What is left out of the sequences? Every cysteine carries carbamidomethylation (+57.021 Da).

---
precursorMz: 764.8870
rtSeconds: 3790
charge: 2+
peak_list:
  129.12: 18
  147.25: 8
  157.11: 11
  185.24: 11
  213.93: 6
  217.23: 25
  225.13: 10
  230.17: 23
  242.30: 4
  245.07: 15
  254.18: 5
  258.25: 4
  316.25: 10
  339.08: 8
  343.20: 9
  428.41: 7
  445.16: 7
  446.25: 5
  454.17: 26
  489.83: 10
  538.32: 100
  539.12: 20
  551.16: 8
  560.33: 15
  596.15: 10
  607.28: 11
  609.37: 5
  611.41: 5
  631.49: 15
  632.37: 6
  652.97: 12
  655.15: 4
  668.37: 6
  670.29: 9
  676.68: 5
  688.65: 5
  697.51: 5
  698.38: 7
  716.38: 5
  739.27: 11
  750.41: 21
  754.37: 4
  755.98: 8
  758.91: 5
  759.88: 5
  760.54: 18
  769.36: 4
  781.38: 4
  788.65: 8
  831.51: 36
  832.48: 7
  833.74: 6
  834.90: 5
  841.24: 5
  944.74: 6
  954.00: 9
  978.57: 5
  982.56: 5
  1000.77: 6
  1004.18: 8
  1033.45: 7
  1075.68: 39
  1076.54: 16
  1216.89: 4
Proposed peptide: [-17.0265]-QLGGDPFAEAGEVKK
Assignment confidence: firm, 99%
Source protein: 30S ribosomal protein S1 (rpsA, A0A1S1P200)
Neutral mass: 1527.759 Da
Order not fixed by the main ion series: Q1-L2, G11-K14
Peak annotations: 147.25 is y1; 560.33 is y5; 631.49 is y6; 760.54 is y7; 831.51 is y8; 978.57 is y9; 489.83 is y9 2+; 1075.68 is y10; 538.32 is y10 2+; 596.15 is y11 2+; 652.97 is y13 2+; 225.13 is b2; 339.08 is b4; 454.17 is b5; 551.16 is b6; 698.38 is b7; 769.36 is b8; 129.12 is y1-H2O; 258.25 is y2-NH3; 254.18 is a3; 670.29 is a7; 755.98 is parent-H2O 2+; 632.37 is y6 isotope; 832.48 is y8 isotope; 1076.54 is y10 isotope

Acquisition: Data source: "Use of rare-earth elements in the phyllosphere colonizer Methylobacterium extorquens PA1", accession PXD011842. Material from Methylorubrum extorquens PA1 was analysed. Conditions of this sample: strain: PA1; material: bacterial cells. Digestion was done with trypsin. Instrument used: Orbitrap Fusion. Fragmentation used: HCD. Fragment tolerance: 0.5 m/z.